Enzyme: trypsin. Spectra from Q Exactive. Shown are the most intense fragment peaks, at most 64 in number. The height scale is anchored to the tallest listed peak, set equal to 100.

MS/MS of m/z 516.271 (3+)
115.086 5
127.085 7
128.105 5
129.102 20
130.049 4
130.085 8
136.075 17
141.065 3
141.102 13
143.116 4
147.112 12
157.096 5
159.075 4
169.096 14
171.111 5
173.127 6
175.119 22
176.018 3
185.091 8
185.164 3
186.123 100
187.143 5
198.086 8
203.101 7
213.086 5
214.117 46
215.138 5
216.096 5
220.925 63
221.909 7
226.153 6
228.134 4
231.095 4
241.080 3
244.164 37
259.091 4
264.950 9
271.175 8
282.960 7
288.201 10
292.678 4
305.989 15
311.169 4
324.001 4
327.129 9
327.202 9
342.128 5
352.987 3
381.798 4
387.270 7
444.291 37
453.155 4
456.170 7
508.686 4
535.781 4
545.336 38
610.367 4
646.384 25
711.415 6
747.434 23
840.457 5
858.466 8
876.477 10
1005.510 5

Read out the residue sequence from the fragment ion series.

Since the precursor at m/z 516.271 has charge 3+, its neutral mass is 1545.791 Da.

y ladder from the C-terminus, baseline water + proton = 19.018:
y1 175.119: +156.101 = R
y2 288.201: +113.082 = L/I
y3 387.270: +99.069 = V
y4 444.291: +57.021 = G
y5 545.336: +101.045 = T
y6 646.384: +101.048 = T
y7 747.434: +101.050 = T
y8 876.477: +129.043 = E
y9 1005.510: +129.033 = E
Final y -> MH+: 541.29 = a gap, left open

b ions, from the N-terminus, starting at a proton (1.007):
b2 214.117: +213.110 = a gap that may be G + R, or N + V (this step gives no order)
b3 327.202: +113.085 = L/I

Given the precursor mass, the b ion at 327.202 and the y ion at 1005.510 break bonds that are 215.09 apart: a gap that may be N + T, or Q + S (this step gives no order)

These singly charged ions give only part of the sequence: (213.110 Da)L(215.09 Da)EETTTGVLR. Read L as L or I.

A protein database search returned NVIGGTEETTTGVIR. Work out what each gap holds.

Gap 213.110 -> NV (213.111)
Gap 215.09 -> GGT (215.091)
Peptide mass: 1545.800 Da (calculated).

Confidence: 0.99
Annotation: a2 at 186.123 | b2 at 214.117 | y5 at 545.336 | y4 at 444.291 | y6 at 646.384 | y7 at 747.434 | y1 at 175.119 | int GV-CO at 129.102 | y2 at 288.201 | y8 at 876.477 | b3 at 327.202 | y2-NH3 at 271.175 | int GGT-H2O at 198.086 | y8-H2O at 858.466 | int TT-H2O at 185.091 | int TT at 203.101 | y3 at 387.270 | y9 at 1005.510 | int GGT at 216.096 | int IG at 171.111 | int TE-H2O at 213.086 | int GV at 157.096 | int TE at 231.095 | int EE at 259.091 | int GT at 159.075 | int IG-CO at 143.116 | int IGG at 228.134 | int GT-H2O at 141.065 | int EE-H2O at 241.080